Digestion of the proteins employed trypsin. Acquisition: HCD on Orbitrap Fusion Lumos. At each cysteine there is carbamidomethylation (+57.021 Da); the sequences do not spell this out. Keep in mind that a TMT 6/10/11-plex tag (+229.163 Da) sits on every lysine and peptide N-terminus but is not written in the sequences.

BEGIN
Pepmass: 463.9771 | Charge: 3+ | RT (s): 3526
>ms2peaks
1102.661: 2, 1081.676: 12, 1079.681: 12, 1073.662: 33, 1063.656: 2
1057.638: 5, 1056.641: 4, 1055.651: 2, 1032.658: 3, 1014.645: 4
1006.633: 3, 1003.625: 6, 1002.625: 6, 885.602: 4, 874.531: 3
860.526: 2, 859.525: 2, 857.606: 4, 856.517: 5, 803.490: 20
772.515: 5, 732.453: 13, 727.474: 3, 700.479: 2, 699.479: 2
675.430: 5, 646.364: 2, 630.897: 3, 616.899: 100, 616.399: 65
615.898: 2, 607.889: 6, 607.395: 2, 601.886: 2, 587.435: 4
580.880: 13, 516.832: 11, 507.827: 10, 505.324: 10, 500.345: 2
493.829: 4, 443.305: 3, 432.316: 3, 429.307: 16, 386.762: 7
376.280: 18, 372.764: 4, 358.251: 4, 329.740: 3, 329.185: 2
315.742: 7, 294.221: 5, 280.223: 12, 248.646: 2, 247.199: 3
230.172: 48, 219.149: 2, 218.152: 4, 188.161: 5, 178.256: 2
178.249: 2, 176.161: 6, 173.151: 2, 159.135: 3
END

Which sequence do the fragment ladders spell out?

The uncharged mass of the precursor at m/z 463.9771 (3+) is 1388.909 Da.

y ladder, starting at 19.018 for water plus a proton, read from the C-terminus:
y1 376.280: +357.262 = K(+229.16)
y2 505.324: +129.044 = E
y4 675.430: +170.106 = a gap, perhaps A + V, or G + L/I
y5 732.453: +57.023 = G
y6 803.490: +71.037 = A
Subtract the last y ion from the whole peptide (MH+): 586.43 = K(+229.16) with the terminal +229.16

b ions in order from the N-terminus, measured from a proton (1.007):
b1 587.435: +586.428 = K(+229.16) with the terminal +229.16
b? 772.515: +185.080 = a gap, perhaps A + N, or G + Q
b? 885.602: +113.087 = L/I
b? 1014.645: +129.043 = E
MH+ - H2O - last b ion: 357.26 = K(+229.16)

The complement of y 675.430 lies 57.02 from b 772.515: G

The matched peptide reads KAGGLEK and has a calculated mass of 1388.896 Da. The mass differences alone cannot distinguish L from I.

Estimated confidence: 0.98
Assignments:
230.172 → intact tag
294.221 → b1²⁺
329.740 → b2²⁺
358.251 → b3²⁺
376.280 → y1
386.762 → b4²⁺
443.305 → b5²⁺
505.324 → y2
507.827 → b6²⁺
587.435 → b1
675.430 → y4
732.453 → y5
772.515 → b4
803.490 → y6
857.606 → a5
885.602 → b5
1014.645 → b6